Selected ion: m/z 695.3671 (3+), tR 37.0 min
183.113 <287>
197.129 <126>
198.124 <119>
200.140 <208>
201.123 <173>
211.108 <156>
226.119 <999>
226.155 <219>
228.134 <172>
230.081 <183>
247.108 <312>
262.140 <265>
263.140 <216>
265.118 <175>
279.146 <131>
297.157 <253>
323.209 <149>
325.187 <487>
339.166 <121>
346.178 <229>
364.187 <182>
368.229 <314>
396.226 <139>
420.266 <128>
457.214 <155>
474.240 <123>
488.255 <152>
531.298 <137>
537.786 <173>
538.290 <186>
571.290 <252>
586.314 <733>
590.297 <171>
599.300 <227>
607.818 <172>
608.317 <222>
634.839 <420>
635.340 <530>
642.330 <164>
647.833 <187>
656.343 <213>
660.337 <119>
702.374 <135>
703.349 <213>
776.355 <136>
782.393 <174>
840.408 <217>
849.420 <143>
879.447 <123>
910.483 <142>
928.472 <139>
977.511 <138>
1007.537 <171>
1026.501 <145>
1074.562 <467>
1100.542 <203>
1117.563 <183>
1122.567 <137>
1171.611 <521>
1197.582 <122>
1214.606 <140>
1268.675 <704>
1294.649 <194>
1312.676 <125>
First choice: unknown

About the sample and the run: The digestion used trypsin. Instrument: Q Exactive (fragmentation by HCD).